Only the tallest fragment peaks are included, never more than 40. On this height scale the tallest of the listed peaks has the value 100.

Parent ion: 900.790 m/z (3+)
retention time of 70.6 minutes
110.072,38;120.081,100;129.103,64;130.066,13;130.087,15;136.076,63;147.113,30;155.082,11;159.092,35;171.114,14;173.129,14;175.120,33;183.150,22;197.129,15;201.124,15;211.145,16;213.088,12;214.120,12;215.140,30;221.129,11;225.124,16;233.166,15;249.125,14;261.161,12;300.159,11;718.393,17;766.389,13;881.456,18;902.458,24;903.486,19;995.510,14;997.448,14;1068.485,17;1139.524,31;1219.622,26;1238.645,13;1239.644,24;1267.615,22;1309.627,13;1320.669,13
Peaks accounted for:
| m/z | ion |
|---|---|
| 120.081 | immonium F |
| 129.103 | y1-H2O |
| 130.087 | y1-NH3 |
| 136.076 | immonium Y |
| 147.113 | y1 |
| 261.161 | y4^2 |
| 718.393 | b6 |
| 766.389 | y6 |
| 881.456 | b7 |
| 995.510 | b8 |
| 1219.622 | y10 |
| 1267.615 | b11 |
| 1320.669 | y11 |
ID: SRVDIFYNNSAITPDQLMNVFQK
Confidence: 90%
Other possibilities: -
Cleavages seen: 9 of 22
Measured neutral mass: 2699.348 Da

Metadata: Cleaved with trypsin. Fragmentation: HCD.